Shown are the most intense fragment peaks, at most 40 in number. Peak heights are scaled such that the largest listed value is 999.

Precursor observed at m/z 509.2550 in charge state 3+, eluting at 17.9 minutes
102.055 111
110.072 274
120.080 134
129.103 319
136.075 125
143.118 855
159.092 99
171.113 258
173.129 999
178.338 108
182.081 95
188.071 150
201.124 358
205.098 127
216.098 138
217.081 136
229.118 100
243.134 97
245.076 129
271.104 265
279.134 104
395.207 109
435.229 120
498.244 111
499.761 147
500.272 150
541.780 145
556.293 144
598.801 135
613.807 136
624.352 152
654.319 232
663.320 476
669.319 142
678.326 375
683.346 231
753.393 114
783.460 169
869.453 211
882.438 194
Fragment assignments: 182.08 is y1+, 395.21 is y3+, 624.35 is y5+, 753.39 is y6+, 882.44 is y7+, 541.78 is y9++, 598.80 is y10++, 663.32 is y11++, 201.12 is b2+, 654.32 is y11-H2O++, 173.13 is a2+, 102.06 is E immonium, 136.08 is Y immonium
Suggested sequence: SLENSLEETKGRY
ID confidence: very high
Also possible: none in contention
Modified residues: none
Chemical formula: C64H104N18O25
Calculated monoisotopic mass: 1524.7420 Da
Error: +0.8 ppm
Matched intensity: 38%
Bonds covered: 8 of 12
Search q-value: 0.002
Residues the ladder does not order: S1-L2, S5-L6, T9-K10, G11-R12

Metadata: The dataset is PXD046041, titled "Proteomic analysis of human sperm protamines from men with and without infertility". The analysed material came from Homo sapiens. Recorded for this sample: material: sperm; extract: acid-extracted protamines, gel bands of protamine 1 and 2. For digestion, chymotrypsin was used. The spectra were recorded on Orbitrap Fusion Lumos.